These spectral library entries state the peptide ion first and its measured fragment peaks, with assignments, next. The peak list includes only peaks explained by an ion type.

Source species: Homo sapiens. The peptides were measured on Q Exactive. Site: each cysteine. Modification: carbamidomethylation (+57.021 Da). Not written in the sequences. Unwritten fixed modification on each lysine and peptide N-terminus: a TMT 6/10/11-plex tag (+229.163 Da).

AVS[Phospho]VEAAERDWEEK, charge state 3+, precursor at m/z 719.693
mz:102.056 intensity:12 assignment:imm E
mz:112.087 intensity:4 assignment:imm R-NH3
mz:159.092 intensity:25 assignment:imm W
mz:230.170 intensity:100 assignment:whole tag
mz:273.213 intensity:14 assignment:a1
mz:301.208 intensity:23 assignment:b1
mz:372.281 intensity:5 assignment:a2
mz:376.276 intensity:70 assignment:y1
mz:400.276 intensity:11 assignment:b2
mz:469.299 intensity:12 assignment:b3-H3PO4
mz:487.309 intensity:7 assignment:y2-H2O
mz:505.319 intensity:16 assignment:y2
mz:546.289 intensity:5 assignment:y6++
mz:568.366 intensity:9 assignment:b4-H3PO4
mz:616.349 intensity:3 assignment:y3-H2O
mz:620.330 intensity:4 assignment:b10-H3PO4++
mz:634.361 intensity:9 assignment:y3
mz:681.845 intensity:5 assignment:y9++
mz:687.034 intensity:21 assignment:precursor-H3PO4+++
mz:697.410 intensity:10 assignment:b5-H3PO4
mz:768.451 intensity:4 assignment:b6-H3PO4
mz:820.441 intensity:10 assignment:y4
mz:830.415 intensity:3 assignment:y12-H3PO4++
mz:839.481 intensity:3 assignment:b7-H3PO4
mz:935.467 intensity:5 assignment:y5
Certainty: very strong

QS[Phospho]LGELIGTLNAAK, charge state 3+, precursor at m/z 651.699
mz:102.055 intensity:5 assignment:imm E
mz:141.066 intensity:3 assignment:int. GT-H2O
mz:158.093 intensity:5 assignment:int. NA-CO
mz:159.077 intensity:8 assignment:int. GT
mz:171.113 intensity:4 assignment:int. LG
mz:186.088 intensity:7 assignment:int. NA
mz:187.072 intensity:7 assignment:int. GE
mz:187.144 intensity:9 assignment:int. TL-CO
mz:197.129 intensity:3 assignment:int. TL-H2O
mz:199.181 intensity:8 assignment:int. LI-CO
mz:215.139 intensity:4 assignment:int. TL
mz:227.176 intensity:3 assignment:int. LI
mz:228.135 intensity:10 assignment:int. LN
mz:230.171 intensity:51 assignment:whole tag
mz:254.150 intensity:19 assignment:int. IGT-H2O
mz:272.160 intensity:4 assignment:int. IGT
mz:299.172 intensity:3 assignment:int. LNA
mz:300.156 intensity:2 assignment:int. LGE
mz:358.229 intensity:6 assignment:b1
mz:376.276 intensity:100 assignment:y1
mz:427.251 intensity:9 assignment:b2-H3PO4
mz:430.287 intensity:5 assignment:y2-NH3
mz:447.313 intensity:72 assignment:y2
mz:518.351 intensity:31 assignment:y3
mz:540.335 intensity:15 assignment:b3-H3PO4
mz:597.357 intensity:5 assignment:b4-H3PO4
mz:615.367 intensity:11 assignment:y4-NH3
mz:632.394 intensity:44 assignment:y4
mz:695.335 intensity:3 assignment:b4
mz:726.400 intensity:24 assignment:b5-H3PO4
mz:745.479 intensity:4 assignment:y5
mz:824.376 intensity:33 assignment:b5
mz:839.483 intensity:17 assignment:b6-H3PO4
mz:886.522 intensity:3 assignment:y7-NH3
mz:903.546 intensity:4 assignment:y7
mz:937.461 intensity:20 assignment:b6
mz:952.563 intensity:4 assignment:b7-H3PO4
mz:1050.545 intensity:3 assignment:b7
mz:1190.608 intensity:3 assignment:b9-H2O
Certainty: very strong